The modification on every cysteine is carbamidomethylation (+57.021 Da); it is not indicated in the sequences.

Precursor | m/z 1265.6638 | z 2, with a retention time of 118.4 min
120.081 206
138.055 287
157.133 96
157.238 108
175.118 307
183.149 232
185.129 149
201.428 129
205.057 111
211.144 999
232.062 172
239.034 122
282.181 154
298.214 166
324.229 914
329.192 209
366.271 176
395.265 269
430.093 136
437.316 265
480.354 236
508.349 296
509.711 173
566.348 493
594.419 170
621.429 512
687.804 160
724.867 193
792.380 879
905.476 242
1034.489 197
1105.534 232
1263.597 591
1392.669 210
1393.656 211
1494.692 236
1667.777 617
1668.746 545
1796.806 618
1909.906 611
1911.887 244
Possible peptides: {"ALLPLLLESSTESAAEISSNSLER": "confident, 99%"}
Molecular formula: C108H184N28O41
Calculated monoisotopic mass: 2529.3174 Da
Intensity explained: 63%
Bond coverage: 13 of 23
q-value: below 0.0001
Order not shown by the fragments: A1-L2, S9-T11, S13-A14, A15-E16, S18-E23
Assignments: [(157.13, "a2"), (175.12, "y1"), (183.15, "int(LP-CO)"), (185.13, "b2"), (211.14, "int(LP)"), (298.21, "b3"), (324.23, "int(LLP)"), (395.27, "b4"), (480.35, "a5"), (508.35, "b5"), (621.43, "b6"), (792.38, "y7"), (905.48, "y8"), (1105.53, "y10"), (1263.60, "y12"), (1392.67, "y13"), (1667.78, "y16"), (1796.81, "y17"), (1909.91, "y18")]

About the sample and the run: Biological source: Rattus norvegicus. The study asks how sympathetic neurons affect cardiomyocyte network dynamics and conduction, using neonatal rat cardiomyocyte monocultures and sympathetic stellate neuron–cardiomyocyte co-cultures. Label-free proteomics compared co-cultures with myocyte monocultures. Only the co-culture runs are in this set. The digestion used trypsin. Instrument used: Q Exactive.